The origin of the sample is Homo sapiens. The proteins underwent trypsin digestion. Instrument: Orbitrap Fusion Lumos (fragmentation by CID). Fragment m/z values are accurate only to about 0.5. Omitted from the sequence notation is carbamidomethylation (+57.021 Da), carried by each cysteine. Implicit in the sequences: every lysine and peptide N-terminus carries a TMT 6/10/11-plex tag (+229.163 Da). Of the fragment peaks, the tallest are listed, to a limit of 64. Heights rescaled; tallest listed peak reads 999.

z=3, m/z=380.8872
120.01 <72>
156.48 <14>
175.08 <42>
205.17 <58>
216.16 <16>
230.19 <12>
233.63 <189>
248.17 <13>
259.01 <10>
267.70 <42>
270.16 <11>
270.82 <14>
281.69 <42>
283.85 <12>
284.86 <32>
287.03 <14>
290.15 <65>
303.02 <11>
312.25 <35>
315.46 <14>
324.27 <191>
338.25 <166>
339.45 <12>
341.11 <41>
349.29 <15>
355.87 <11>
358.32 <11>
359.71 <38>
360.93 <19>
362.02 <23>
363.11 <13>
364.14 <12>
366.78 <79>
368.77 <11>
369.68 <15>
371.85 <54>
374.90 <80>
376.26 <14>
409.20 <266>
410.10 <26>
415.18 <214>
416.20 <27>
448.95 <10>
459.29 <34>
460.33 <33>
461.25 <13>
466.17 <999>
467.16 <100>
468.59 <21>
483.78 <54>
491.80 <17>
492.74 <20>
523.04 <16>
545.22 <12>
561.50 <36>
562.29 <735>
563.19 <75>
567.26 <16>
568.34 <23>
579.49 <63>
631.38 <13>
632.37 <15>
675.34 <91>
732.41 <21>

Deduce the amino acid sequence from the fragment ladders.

The precursor ion at m/z 380.8872 carries charge 3+, so its neutral mass is 1139.640 Da.

y series read C-terminus first; origin at water plus a proton (19.018):
y1 175.08: +156.06 = R
y2 312.25: +137.17 = H
y3 409.20: +96.95 = P
y4 466.17: +56.97 = G
Final y -> MH+: 674.48 = a gap that this step does not resolve

b series (read from the N-terminus; start 1.007, a proton):
b2 415.18: +414.17 = a gap that could be A + N, or G + Q, after taking off the terminal +229.16
b3 562.29: +147.11 = F
b4 675.34: +113.05 = L/I
b5 732.41: +57.07 = G
Delta (MH+ - H2O - last b): 390.23 = a gap that this step does not resolve

Reading, N- to C-terminus: (414.17 Da)FLGPHR (unresolved stretches are given as masses). L is written for L/I.

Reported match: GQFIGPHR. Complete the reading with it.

[TMT6plex]-GQ accounts for the 414.17 gap (calc. 414.243).
The whole peptide comes to 1139.640 Da, against 1139.640 measured.

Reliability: near certain
Assigned peaks:
175.08: y1
312.25: y2
409.20: y3
205.17: y3(2+)
466.17: y4
233.63: y4(2+)
290.15: y5(2+)
415.18: b2
562.29: b3
675.34: b4
338.25: b4(2+)
732.41: b5
366.78: b5(2+)
483.78: b7(2+)
374.90: precursor-H2O(3+)
120.01: imm(F)
410.10: y3 13C
416.20: b2 13C
467.16: y4 13C
563.19: b3 13C